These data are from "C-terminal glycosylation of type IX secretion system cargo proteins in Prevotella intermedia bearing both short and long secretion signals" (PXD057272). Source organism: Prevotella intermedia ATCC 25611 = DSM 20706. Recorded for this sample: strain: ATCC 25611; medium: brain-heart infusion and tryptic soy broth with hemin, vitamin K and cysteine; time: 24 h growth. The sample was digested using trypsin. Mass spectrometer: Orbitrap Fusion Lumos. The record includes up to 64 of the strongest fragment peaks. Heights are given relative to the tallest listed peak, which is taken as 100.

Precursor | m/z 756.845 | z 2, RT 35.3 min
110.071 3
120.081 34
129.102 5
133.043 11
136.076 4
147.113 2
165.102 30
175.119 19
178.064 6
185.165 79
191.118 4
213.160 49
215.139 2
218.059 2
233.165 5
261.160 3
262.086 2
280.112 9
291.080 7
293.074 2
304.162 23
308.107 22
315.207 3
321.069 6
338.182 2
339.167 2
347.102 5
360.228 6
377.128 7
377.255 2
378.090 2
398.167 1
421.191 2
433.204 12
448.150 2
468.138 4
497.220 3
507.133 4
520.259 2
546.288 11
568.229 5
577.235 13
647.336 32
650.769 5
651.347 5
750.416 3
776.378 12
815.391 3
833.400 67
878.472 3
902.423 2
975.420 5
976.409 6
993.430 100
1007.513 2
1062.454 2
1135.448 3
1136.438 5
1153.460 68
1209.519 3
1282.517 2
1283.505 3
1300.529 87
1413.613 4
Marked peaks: 993.430 = y(8), 1300.529 = y(10), 185.165 = a(2), 1153.460 = y(9), 833.400 = y(7), 213.160 = b(2), 120.081 = imm. F, 647.336 = y(5), 304.162 = y(2), 308.107 = internal FC(cam), 175.119 = y(1), 577.235 = y(9) 2+, 776.378 = y(6), 433.204 = y(3), 546.288 = y(4), 133.043 = imm. C(cam), 280.112 = internal FC(cam)-CO, 976.409 = y(8)-NH3, 360.228 = b(3), 321.069 = internal C(cam)C(cam), 233.165 = internal IF-CO, 650.769 = y(10) 2+, 568.229 = y(9)-H2O 2+, 975.420 = y(8)-H2O, 1136.438 = y(9)-NH3, 347.102 = internal C(cam)GE, 468.138 = internal FC(cam)C(cam), 507.133 = internal C(cam)C(cam)GE, 1413.613 = y(11), 1283.505 = y(10)-NH3, 1209.519 = b(10), 261.160 = internal IF, 497.220 = y(8) 2+, 1135.448 = y(9)-H2O, 815.391 = y(7)-H2O, 378.090 = internal C(cam)C(cam)G, 215.139 = internal TL, 421.191 = internal IFC(cam), 1282.517 = y(10)-H2O, 293.074 = internal C(cam)C(cam)-CO, 448.150 = internal C(cam)GET, 520.259 = b(4), 218.059 = internal C(cam)G
Plausible peptides:
* VIFC(cam)C(cam)GETLEER: firm
Chemical formula: C63H101N17O22S2 | Matched intensity: 88% | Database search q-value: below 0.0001 | Protein: Triosephosphate isomerase (tpiA, A0A2M8TS90) | Position in protein: 577-588 | Organism: Prevotella intermedia | Measured neutral mass: 1511.675 Da | Residues the ladder does not order: none
Looks chimeric with: ELNM(ox)EQVAEIYR/2 at m/z 755.86, with 338.182 = y(2), 651.347 = y(5), 750.416 = y(6), 878.472 = y(7), 1007.513 = y(8)